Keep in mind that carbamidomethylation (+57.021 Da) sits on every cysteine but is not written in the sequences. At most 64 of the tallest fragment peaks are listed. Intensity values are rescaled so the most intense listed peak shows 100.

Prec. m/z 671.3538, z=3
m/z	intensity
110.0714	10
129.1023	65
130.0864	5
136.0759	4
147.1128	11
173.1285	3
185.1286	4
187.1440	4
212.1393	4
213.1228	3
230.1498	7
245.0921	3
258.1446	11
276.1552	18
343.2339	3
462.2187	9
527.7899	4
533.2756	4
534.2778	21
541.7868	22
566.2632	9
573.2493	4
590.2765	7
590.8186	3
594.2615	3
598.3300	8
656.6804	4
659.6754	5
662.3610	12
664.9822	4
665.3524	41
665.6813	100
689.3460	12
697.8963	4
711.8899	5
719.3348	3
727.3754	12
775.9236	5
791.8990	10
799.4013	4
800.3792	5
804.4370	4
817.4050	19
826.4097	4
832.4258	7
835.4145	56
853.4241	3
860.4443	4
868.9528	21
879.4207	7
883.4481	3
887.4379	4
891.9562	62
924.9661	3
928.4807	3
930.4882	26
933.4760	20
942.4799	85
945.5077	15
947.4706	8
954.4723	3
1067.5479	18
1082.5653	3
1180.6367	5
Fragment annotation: y1 +K 147.1128; y2 +E 276.1552; y4 +GE 462.2187; y5 +Q 590.2765; y6 +V 689.3460; y7 +Q 817.4050; y8 +L 930.4882; y9 +H 1067.5479; y9^2+ 534.2778; y10 +L 1180.6367; y10^2+ 590.8186; y12^2+ +CL 727.3754; y13^2+ +E 791.8990; y14^2+ +S 835.4145; y15^2+ +I 891.9562; y16^2+ +T 942.4799; b2 +KT 230.1498; b3 +I 343.2339; b6 +SEC 719.3348; b7 +L 832.4258; b8 +L 945.5077; b9 +H 1082.5653; b9^2+ 541.7868; b10^2+ +L 598.3300; b11^2+ +Q 662.3610; b12^2+ +V 711.8899; b13^2+ +Q 775.9236; b14^2+ +G 804.4370; b15^2+ +E 868.9528; b16^2+ +E 933.4760; y1-18 129.1023; y1-17 130.0864; y2-18 258.1446; y5-17 573.2493; y7-18 799.4013; y7-17 800.3792; y14-18^2+ 826.4097; y15-17^2+ 883.4481; b2-18 212.1393; b2-17 213.1228; b8-17 928.4807; b9-17^2+ 533.2756; b15-17^2+ 860.4443; b16-17^2+ 924.9661; p-18^3+ 665.3524; p-17^3+ 665.6813; imm(H) 110.0714
Candidate peptides:
  KTISECLLHLQVQGEEK (secure, 99%)
Precursor mass error: -0.6 ppm | Backbone bonds with an ion: 16 of 16

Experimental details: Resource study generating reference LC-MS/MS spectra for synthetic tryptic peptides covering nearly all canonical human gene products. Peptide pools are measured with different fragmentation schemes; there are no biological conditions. Conditions of this sample: run type: standard. How were the ions fragmented? By HCD. These are synthetic peptides, not a digest.